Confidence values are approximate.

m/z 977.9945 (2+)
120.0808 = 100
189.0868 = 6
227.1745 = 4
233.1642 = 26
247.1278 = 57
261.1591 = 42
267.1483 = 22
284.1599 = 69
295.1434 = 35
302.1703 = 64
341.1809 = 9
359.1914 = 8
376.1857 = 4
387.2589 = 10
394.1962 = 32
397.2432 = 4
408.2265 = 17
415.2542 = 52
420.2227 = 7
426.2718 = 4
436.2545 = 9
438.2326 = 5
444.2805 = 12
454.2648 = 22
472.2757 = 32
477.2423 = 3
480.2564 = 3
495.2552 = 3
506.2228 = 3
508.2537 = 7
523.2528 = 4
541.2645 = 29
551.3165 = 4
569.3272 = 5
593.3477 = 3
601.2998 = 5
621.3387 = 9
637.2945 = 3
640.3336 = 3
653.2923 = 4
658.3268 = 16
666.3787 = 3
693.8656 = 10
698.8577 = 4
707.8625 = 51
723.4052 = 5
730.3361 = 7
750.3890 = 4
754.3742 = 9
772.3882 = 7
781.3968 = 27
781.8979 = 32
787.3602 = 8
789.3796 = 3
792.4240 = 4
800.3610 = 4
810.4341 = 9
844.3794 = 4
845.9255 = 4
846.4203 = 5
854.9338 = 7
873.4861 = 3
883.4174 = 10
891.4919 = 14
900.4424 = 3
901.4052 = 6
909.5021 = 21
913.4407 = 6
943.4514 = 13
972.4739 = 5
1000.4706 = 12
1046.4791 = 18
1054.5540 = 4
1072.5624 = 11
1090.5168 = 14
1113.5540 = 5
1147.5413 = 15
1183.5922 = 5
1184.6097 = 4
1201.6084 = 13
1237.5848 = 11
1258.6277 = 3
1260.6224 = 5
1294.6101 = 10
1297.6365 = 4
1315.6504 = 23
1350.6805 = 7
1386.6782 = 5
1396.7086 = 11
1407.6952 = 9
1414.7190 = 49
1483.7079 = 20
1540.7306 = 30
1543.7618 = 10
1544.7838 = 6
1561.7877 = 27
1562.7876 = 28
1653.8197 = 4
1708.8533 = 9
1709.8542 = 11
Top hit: STILGPPGSVYEGGVFFLD
Confidence: 0.99
Other candidates: nothing close
Elemental formula: C92H135N19O28; Calculated mass: 1953.9724 Da; Neutral mass: 1953.974 Da; Residues whose order the peaks leave open: S1-T2, L18-D19
Interpreted peaks: 120.0808 [imm. F], 284.1599 [b3-H2O+], 302.1703 [b3+], 247.1278 [y2+], 415.2542 [b4+], 1414.7190 [b15+], 261.1591 [int FL], 295.1434 [int FF], 394.1962 [y3+], 472.2757 [b5+], 1540.7306 [y15+], 541.2645 [y4+], 1562.7876 [b16+ isotope], 1561.7877 [b16+], 233.1642 [int FL-CO], 1315.6504 [b14+], 267.1483 [int FF-CO], 454.2648 [b5-H2O+], 909.5021 [b10+], 1483.7079 [y14+], 1046.4791 [y9+], 408.2265 [int FFL], 891.4919 [b10-H2O+], 1201.6084 [b12+], 444.2805 [a5+], 1396.7086 [b15-H2O+], 1709.8542 [b17+ isotope], 1072.5624 [b11+], 883.4174 [y8+], 387.2589 [a4+], 810.4341 [b9+], 754.3742 [y7+], 1708.8533 [b17+], 341.1809 [int PGSV], 189.0868 [b2+], 438.2326 [int PPGSV], 601.2998 [int PPGSVY], 723.4052 [b8+], 1183.5922 [b12-H2O+], 569.3272 [b6+], 1054.5540 [b11-H2O+], 523.2528 [y4-H2O+], 551.3165 [b6-H2O+], 1297.6365 [b14-H2O+], 397.2432 [b4-H2O+], 792.4240 [b9-H2O+], 376.1857 [y3-H2O+], 1653.8197 [y16+], 227.1745 [int IL], 1258.6277 [b13+], 640.3336 [y5+], 666.3787 [b7+]

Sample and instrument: Organism of origin: Homo sapiens. Fragmentation: HCD.